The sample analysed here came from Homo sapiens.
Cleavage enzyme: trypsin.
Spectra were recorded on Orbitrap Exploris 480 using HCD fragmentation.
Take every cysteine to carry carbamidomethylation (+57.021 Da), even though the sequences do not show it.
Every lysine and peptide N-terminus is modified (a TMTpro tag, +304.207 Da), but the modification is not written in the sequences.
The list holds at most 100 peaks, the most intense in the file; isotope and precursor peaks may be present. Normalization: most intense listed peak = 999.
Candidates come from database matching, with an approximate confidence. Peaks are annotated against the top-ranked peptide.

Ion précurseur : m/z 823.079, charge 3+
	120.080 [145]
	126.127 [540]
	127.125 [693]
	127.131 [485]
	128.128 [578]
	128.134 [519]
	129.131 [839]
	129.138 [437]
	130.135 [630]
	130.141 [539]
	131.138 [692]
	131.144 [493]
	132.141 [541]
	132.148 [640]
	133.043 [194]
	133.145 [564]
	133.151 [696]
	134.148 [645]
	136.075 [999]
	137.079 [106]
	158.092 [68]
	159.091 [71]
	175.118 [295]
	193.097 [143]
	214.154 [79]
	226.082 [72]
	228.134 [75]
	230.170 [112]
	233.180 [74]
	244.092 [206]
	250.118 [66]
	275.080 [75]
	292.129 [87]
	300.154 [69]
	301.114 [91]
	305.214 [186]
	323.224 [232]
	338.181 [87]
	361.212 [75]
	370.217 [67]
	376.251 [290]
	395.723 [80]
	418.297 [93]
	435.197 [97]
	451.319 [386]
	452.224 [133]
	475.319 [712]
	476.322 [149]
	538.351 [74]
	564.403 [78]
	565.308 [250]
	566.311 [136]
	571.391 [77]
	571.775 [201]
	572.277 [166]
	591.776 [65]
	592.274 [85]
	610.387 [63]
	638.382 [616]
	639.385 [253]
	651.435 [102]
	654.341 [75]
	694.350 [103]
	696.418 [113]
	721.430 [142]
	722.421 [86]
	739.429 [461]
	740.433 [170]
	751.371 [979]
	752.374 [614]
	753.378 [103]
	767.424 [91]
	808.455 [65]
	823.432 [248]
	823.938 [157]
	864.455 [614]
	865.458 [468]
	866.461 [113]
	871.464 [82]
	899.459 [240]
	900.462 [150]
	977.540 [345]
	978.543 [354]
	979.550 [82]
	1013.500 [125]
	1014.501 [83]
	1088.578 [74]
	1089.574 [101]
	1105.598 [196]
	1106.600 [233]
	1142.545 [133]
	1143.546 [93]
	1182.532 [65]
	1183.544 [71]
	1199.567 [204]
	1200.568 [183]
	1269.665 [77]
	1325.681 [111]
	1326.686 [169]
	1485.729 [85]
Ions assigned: 126.13 is reporter ion; 127.13 is reporter ion; 127.13 is reporter ion; 128.13 is reporter ion; 128.13 is reporter ion; 129.13 is reporter ion; 129.14 is reporter ion; 130.14 is reporter ion; 130.14 is reporter ion; 131.14 is reporter ion; 131.14 is reporter ion; 132.14 is reporter ion; 132.15 is reporter ion; 133.04 is Imm-C(cam); 133.15 is reporter ion; 133.15 is reporter ion; 134.15 is reporter ion; 136.08 is Imm-Y; 137.08 is Imm-Y 13C; 158.09 is y1-NH3; 175.12 is y1; 226.08 is NE-H2O internal; 228.13 is IN internal; 244.09 is NE internal; 275.08 is CN internal; 292.13 is YQ internal; 300.15 is LGE internal; 301.11 is NEG internal; 305.21 is intact tag; 338.18 is y2; 376.25 is b1; 435.20 is y3-NH3; 452.22 is y3; 475.32 is b2; 476.32 is b2 13C; 565.31 is y4; 566.31 is y4 13C; 610.39 is a3; 638.38 is b3; 639.39 is b3 13C; 654.34 is y11-H2O 2+; 694.35 is y5; 739.43 is b4; 740.43 is b4 13C; 751.37 is y6; 752.37 is y6 13C; 753.38 is y6 13C2; 864.46 is y7; 865.46 is y7 13C; 866.46 is y7 13C2; 871.46 is a5; 899.46 is b5; 900.46 is b5 13C; 977.54 is y8; 978.54 is y8 13C; 979.55 is y8 13C2; 1013.50 is b6; 1014.50 is b6 13C; 1088.58 is y9-NH3; 1105.60 is y9; 1106.60 is y9 13C; 1142.55 is b7; 1143.55 is b7 13C; 1182.53 is b8-NH3; 1183.54 is b8-NH3 13C; 1199.57 is b8; 1200.57 is b8 13C; 1325.68 is y11; 1326.69 is y11 13C
Proposed sequence: AVYTCNEGYQLLGEINYR (almost certain, 99%)
Mods: only the fixed ones
Formula: C103[13C]7H168N26[15N]2O34S
Cleavages seen: 17 of 17
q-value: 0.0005
Source protein: Complement factor H (CFH, P08603)
Species: Homo sapiens